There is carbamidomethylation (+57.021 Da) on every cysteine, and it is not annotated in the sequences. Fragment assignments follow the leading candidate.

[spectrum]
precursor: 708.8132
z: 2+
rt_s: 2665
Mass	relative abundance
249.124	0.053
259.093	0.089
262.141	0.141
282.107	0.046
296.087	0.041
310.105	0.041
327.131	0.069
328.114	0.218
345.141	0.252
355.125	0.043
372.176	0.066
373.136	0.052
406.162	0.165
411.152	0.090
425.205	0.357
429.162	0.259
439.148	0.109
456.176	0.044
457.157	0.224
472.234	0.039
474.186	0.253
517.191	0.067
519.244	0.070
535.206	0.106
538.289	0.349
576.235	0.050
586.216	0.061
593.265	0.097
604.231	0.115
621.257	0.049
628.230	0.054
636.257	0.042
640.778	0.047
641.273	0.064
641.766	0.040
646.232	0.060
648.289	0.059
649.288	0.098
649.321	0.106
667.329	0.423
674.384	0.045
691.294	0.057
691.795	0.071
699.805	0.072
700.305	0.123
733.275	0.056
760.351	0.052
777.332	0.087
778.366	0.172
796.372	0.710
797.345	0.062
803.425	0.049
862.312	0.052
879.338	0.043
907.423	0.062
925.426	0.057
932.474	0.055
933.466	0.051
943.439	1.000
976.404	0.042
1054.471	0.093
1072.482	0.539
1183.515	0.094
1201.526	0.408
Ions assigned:
| m/z | ion |
|---|---|
| 262.14 | y2 |
| 425.21 | y3 |
| 538.29 | y4 |
| 667.33 | y5 |
| 796.37 | y6 |
| 943.44 | y7 |
| 1072.48 | y8 |
| 1201.53 | y9 |
| 345.14 | b3 |
| 474.19 | b4 |
| 621.26 | b5 |
| 879.34 | b7 |
| 649.32 | y5-18 |
| 778.37 | y6-18 |
| 925.43 | y7-18 |
| 1054.47 | y8-18 |
| 1183.52 | y9-18 |
| 649.29 | y10-18^2 |
| 327.13 | b3-18 |
| 328.11 | b3-17 |
| 456.18 | b4-18 |
| 457.16 | b4-17 |
| 604.23 | b5-17 |
| 733.28 | b6-17 |
| 862.31 | b7-17 |
| 699.81 | precursor-18^2 |
| 700.31 | precursor-17^2 |
| 259.09 | EE internal |
| 355.13 | NEE-18 internal |
| 372.18 | EEL internal |
| 373.14 | NEE internal |
| 406.16 | EEF internal |
| 519.24 | FEEL internal |
| 535.21 | EEFE internal |
Top hit: TNEEFEELYDK (prob. 99%)
Chemical formula: C62H89N13O25 | Error: +1.8 ppm | Matched intensity: 77% | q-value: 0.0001 | Precursor neutral mass: 1415.612 Da

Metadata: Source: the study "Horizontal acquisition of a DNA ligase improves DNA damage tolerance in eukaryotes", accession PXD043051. The sample was obtained from Adineta vaga. Sample conditions: material: whole animal soluble protein extract. The digestion used trypsin. Recorded on timsTOF Pro.